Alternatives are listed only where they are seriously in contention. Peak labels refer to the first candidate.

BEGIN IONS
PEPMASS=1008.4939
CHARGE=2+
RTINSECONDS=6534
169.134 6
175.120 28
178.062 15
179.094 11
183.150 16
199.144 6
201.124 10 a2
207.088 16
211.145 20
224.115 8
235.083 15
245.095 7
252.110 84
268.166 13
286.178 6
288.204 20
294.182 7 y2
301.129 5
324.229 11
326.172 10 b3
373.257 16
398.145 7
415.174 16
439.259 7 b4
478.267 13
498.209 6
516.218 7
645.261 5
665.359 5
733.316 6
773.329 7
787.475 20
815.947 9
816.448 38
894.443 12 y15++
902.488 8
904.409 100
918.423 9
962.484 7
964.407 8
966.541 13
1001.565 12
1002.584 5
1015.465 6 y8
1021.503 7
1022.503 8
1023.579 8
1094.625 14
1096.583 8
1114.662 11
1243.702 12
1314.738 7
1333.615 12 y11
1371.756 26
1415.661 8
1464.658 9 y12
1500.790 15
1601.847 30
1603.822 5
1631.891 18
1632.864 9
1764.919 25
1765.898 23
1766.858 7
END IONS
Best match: DIPLLMGFNKDEGEYFK, fairly confident, 90%
Matched intensity: 8% | Organism: Bombyx mori

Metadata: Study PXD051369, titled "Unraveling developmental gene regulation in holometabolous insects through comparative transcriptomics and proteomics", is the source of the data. Species of origin: Bombyx mori. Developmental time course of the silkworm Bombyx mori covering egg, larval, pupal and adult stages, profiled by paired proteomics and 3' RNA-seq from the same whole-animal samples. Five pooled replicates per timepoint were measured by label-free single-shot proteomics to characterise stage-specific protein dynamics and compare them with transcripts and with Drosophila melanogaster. Recorded for this sample: material: whole animal; time: pupa, day 3 post-pupation; stage: pupa. Enzymatic digestion was performed using trypsin. Instrument: Orbitrap Exploris 480; fragmentation: HCD.